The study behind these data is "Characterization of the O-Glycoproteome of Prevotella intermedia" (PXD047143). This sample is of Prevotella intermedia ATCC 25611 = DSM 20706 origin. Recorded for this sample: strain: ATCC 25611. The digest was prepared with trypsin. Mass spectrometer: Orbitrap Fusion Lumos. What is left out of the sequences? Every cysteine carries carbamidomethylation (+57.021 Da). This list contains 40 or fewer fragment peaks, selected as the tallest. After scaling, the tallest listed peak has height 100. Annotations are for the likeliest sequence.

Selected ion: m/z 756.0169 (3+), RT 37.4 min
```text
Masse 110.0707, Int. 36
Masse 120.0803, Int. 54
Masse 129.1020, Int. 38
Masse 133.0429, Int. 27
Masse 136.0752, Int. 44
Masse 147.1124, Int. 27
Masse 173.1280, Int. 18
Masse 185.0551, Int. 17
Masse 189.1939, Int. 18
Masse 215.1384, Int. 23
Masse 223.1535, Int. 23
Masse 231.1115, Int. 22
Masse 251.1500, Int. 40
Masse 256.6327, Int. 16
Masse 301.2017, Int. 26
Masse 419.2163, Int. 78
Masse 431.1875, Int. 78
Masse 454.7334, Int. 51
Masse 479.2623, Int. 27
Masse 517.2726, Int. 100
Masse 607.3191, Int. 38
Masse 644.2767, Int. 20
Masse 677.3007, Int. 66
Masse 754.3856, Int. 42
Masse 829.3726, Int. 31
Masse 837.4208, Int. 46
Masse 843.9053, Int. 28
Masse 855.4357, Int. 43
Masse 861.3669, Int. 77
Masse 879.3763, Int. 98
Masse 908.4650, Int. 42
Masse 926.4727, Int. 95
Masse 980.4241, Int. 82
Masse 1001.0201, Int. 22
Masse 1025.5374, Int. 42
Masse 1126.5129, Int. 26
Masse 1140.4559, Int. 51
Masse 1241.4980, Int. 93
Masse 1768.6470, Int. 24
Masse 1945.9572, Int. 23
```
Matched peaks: 517.2726 [y5] | 677.3007 [y6 +C] | 879.3763 [y7 +W(ox)] | 980.4241 [y8 +T] | 1140.4559 [y9 +C] | 1241.4980 [y10 +T] | 251.1500 [b2 +HL] | 479.2623 [b4 +VE] | 607.3191 [b5 +Q] | 754.3856 [b6 +F] | 855.4357 [b7 +T] | 926.4727 [b8 +A] | 1025.5374 [b9 +V] | 861.3669 [y7-H2O] | 431.1875 [y7-H2O^2+] | 837.4208 [b7-H2O] | 419.2163 [b7-H2O^2+] | 908.4650 [b8-H2O] | 454.7334 [b8-H2O^2+] | 223.1535 [a2] | 110.0707 [Imm-H] | 120.0803 [Imm-F] | 133.0429 [Imm-C(cam)]
Peptide call: HLVEQFTAVTCTW(ox)CPTGSR
Match confidence: 90%
Close rivals: none
Monoisotopic mass: 2265.0307 Da; Mass error: -0.8 ppm; Intensity explained: 76%; Observed mass: 2265.029 Da; Stretches of unproven order: H1-L2, V3-E4, P15-R19